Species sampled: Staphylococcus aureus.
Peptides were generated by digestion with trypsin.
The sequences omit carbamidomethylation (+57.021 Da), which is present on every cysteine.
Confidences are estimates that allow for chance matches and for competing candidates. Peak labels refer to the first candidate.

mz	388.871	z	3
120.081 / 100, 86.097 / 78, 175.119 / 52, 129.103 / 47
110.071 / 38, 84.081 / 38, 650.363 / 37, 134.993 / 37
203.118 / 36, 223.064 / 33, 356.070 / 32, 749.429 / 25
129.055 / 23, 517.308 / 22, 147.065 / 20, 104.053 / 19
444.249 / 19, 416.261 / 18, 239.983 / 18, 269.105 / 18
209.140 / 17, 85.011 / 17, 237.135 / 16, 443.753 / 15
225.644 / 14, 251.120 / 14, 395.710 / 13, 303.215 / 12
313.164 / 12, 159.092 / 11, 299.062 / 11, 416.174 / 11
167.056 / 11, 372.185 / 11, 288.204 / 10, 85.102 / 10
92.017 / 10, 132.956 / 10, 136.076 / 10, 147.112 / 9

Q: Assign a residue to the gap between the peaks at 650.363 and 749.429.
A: The interval measures 99.066 and matches valine (V), residue mass 99.068.

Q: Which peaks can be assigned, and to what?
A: 84.081 is imm. K-NH3, 104.053 is imm. M, 110.071 is imm. H, 120.081 is imm. F, 175.119 is y1, 225.644 is y3^2, 251.120 is a2, 303.215 is y2, 416.174 is b3, 443.753 is y7^2, 650.363 is y5, 749.429 is y6

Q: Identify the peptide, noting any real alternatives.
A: FMHVAEFKR
Confidence: 99%

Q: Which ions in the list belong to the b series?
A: b3.

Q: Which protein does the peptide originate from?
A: UDP-N-acetylglucosamine 1-carboxyvinyltransferase 1 (murA1, Q931H5), residues 335 to 343.